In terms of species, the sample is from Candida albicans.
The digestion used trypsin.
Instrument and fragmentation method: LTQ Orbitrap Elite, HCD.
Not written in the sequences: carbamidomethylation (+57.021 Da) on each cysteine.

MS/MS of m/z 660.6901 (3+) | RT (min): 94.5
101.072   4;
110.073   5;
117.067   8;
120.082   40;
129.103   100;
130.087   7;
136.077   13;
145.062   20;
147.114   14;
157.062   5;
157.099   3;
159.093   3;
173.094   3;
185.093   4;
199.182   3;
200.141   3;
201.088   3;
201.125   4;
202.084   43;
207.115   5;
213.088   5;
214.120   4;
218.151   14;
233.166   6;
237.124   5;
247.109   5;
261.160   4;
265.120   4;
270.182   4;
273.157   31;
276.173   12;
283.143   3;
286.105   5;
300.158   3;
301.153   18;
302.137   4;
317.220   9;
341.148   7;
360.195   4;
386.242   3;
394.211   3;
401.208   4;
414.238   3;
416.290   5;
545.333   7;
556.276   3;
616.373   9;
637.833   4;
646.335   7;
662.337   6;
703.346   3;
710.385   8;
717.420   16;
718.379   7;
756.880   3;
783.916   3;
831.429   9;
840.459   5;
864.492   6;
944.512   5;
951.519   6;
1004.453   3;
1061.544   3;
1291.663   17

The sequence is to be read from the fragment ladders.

The precursor sits at m/z 660.6901 with charge 3+, so the neutral mass is 1979.048 Da.

The y-ion series, read from the C-terminus, with a start of 19.018 (water plus a proton):
y1 147.114: +128.096 = K
y2 218.151: +71.037 = A
y3 317.220: +99.069 = V
y4 416.290: +99.070 = V
y5 545.333: +129.043 = E
y6 616.373: +71.040 = A
y7 717.420: +101.047 = T
y8 864.492: +147.072 = F
y9 951.519: +87.027 = S
y? 1291.663: +340.144 = a gap, left open
What remains between the final y ion and the whole peptide (MH+)? 688.39 = a gap, left open

The b ions, taken from the N-terminus, build up from a proton (1.007):
b2 145.062: +144.055 = tentatively G + S, order unknown
b3 202.084: +57.022 = G
b4 301.153: +99.069 = V
b5 414.238: +113.085 = L/I

Across the two ladders, b 414.238 to the complement of y 1291.663: 275.16 = tentatively F + K, order unknown

Partial sequence: [144.055]GVL[275.16][340.144]SFTAEVVAK. Each L may be isoleucine.

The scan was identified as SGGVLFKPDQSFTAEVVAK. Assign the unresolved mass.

Gap 144.055 -> SG (144.053)
Gap 275.16 -> FK (275.163)
Gap 340.144 -> PDQ (340.138)
Peptide mass: 1979.036 Da (calculated).

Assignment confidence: very high, 99%
Assignments: 147.114 [y1], 218.151 [y2], 317.220 [y3], 416.290 [y4], 545.333 [y5], 616.373 [y6], 717.420 [y7], 864.492 [y8], 951.519 [y9], 1291.663 [y12], 646.335 [y12 2+], 710.385 [y13 2+], 783.916 [y14 2+], 840.459 [y15 2+], 145.062 [b2], 202.084 [b3], 301.153 [b4], 414.238 [b5], 129.103 [y1-H2O], 130.087 [y1-NH3], 200.141 [y2-H2O], 201.125 [y2-NH3], 283.143 [b4-H2O], 117.067 [a2], 273.157 [a4], 386.242 [a5], 157.099 [internal-GV], 173.094 [internal-TA], 185.093 [internal-PD-CO], 201.088 [internal-AE], 213.088 [internal-PD], 214.120 [internal-GGV], 233.166 [internal-LF-CO], 261.160 [internal-LF], 270.182 [internal-GVL], 276.173 [internal-FK], 300.158 [internal-AEV], 302.137 [internal-TAE], 341.148 [internal-PDQ], 401.208 [internal-TAEV], 101.072 [imm(Q)], 120.082 [imm(F)]